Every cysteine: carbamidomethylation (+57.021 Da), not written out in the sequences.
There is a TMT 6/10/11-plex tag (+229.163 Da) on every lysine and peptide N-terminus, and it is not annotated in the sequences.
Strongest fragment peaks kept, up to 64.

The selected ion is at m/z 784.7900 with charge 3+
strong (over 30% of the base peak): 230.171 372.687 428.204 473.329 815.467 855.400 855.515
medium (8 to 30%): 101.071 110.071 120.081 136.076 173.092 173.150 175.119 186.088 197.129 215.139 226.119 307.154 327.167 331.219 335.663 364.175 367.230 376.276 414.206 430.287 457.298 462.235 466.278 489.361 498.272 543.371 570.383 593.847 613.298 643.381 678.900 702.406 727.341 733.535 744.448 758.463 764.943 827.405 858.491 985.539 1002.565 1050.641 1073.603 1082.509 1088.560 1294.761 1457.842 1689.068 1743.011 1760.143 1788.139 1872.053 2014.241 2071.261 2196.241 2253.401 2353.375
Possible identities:
* TVLSNNLSPFAMDKK (confidence 0.99)
Modifications: only the fixed ones
Monoisotopic mass: 2351.3491 Da
Intensity explained: 26%
Bonds covered: 9 of 14
Taxon: Homo sapiens
Precursor neutral mass: 2351.348 Da
Assigned peaks: 120.08: imm(F), 230.17: intact tag, 331.22: b1, 376.28: y1, 430.29: b2, 543.37: b3, 733.54: y2, 744.45: b5, 858.49: b6, 1002.57: y14-H2O++, 1050.64: y5, 1294.76: y7

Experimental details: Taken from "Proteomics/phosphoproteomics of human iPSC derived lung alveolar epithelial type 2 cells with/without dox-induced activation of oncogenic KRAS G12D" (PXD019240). This sample is of Homo sapiens origin. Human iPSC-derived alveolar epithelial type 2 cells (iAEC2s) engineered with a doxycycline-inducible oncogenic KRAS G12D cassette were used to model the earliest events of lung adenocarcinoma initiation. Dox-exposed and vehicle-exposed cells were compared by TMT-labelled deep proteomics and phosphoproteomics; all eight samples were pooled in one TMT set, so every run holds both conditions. Experimental condition: strain: iPSC line with NKX2-1 GFP and SFTPC tdTomato reporters; material: iPSC-derived alveolar epithelial type 2 cells; genotype: doxycycline-inducible KRAS G12D in AAVS1; extract: whole proteome; tmt mix: doxycycline vs vehicle. Peptides were generated by digestion with trypsin. Instrument = Q Exactive HF-X. The software merged each recognised isotope cluster into one peak at charge 1.